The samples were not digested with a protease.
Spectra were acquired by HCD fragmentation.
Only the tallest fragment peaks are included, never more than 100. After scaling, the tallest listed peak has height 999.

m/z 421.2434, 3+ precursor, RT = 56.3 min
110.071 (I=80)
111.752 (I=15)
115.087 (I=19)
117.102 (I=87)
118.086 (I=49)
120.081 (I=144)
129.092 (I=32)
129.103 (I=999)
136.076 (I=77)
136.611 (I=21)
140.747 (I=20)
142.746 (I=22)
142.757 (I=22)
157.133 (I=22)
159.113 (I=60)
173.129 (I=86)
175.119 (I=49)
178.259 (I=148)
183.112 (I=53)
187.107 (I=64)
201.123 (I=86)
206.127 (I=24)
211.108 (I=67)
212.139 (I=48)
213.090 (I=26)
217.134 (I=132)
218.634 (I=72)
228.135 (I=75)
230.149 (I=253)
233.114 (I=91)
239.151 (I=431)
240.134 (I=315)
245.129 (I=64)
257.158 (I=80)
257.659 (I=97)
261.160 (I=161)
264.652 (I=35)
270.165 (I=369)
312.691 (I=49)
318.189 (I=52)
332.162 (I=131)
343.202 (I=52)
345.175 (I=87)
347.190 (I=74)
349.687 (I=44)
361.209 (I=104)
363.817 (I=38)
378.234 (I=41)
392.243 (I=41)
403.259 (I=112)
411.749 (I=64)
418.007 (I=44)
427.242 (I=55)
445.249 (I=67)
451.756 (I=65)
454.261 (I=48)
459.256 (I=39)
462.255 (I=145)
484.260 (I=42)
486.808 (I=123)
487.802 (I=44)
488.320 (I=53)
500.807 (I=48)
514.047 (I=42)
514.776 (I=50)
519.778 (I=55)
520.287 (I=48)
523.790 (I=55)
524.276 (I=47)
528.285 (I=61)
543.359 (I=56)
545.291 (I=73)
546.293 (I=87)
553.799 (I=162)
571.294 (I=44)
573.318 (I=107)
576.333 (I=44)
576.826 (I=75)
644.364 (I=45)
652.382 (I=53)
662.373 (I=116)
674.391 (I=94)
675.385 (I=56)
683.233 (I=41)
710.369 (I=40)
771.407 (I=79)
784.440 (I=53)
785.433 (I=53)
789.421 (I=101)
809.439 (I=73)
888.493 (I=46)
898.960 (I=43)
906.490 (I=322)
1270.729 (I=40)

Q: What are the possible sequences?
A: VQKPFSLTKDV
Posterior probability: 0.99

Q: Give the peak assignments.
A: 118.086 [y1], 233.114 [y2], 361.209 [y3], 462.255 [y4], 662.373 [y6], 809.439 [y7], 906.490 [y8], 228.135 [b2], 343.202 [y3-H2O], 644.364 [y6-H2O], 888.493 [y8-H2O], 573.318 [y10-NH3++], 211.108 [b2-NH3], 218.634 [b4-NH3++], 120.081 [F immonium]

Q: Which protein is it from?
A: FAST kinase domain-containing protein 4 (TBRG4, Q969Z0), residues 284 to 294.

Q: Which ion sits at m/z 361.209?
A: Identity of m/z 361.209: y3 - the last 3 residues (KDV), charge 1+.